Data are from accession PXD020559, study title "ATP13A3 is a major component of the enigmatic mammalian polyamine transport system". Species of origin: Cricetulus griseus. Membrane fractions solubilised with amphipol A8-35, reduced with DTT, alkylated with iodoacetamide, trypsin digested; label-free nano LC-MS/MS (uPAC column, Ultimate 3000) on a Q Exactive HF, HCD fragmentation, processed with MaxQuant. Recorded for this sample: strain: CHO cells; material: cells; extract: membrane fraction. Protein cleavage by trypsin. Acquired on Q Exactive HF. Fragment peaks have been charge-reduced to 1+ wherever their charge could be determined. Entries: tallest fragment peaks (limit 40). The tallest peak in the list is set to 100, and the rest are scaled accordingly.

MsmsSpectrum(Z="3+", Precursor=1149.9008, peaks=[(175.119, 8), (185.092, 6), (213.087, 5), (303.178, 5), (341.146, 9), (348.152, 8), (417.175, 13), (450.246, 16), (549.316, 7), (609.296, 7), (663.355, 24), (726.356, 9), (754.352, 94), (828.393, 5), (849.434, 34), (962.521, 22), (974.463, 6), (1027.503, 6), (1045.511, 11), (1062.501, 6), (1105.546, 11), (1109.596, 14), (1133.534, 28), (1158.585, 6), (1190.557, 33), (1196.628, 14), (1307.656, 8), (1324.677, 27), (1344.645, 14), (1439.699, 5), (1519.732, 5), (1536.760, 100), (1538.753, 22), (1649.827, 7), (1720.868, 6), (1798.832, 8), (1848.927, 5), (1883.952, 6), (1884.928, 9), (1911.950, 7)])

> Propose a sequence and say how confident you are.
(+42.01)-AAYSYRPGPGAGPGPSAGAALPDQSFLWNVFQR, 99%

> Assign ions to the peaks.
175.119 [y1+], 185.092 [b2+], 213.087 [PD internal], 303.178 [y2+], 341.146 [PDQ internal], 348.152 [b3+], 417.175 [b4-H2O+], 450.246 [y3+], 549.316 [y4+], 663.355 [y5+], 726.356 [a6+], 754.352 [b6+], 849.434 [y6+], 962.521 [y7+], 1062.501 [b10+], 1105.546 [a11+], 1109.596 [y8+], 1133.534 [b11+], 1190.557 [b12+], 1196.628 [y9+], 1307.656 [y10-NH3+], 1324.677 [y10+], 1344.645 [b14+], 1439.699 [y11+], 1519.732 [y12-NH3+], 1536.760 [y12+], 1649.827 [y13+], 1720.868 [y14+], 1798.832 [b20+], 1848.927 [y16+], 1911.950 [b21+]

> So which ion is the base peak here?
For m/z 1536.760, the assignment is y12+: the last 12 residues (PDQSFLWNVFQR), charge 1+.

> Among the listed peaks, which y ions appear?
y1, y2, y3, y4, y5, y6, y7, y8, y9, y10, y11, y12, y13, y14 and y16.

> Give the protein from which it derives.
Programmed cell death protein 6 (I79_022645, G3IFX0), residues 50 to 82; number of other genes with the same peptide: 1.

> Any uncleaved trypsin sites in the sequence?
Zero missed sites.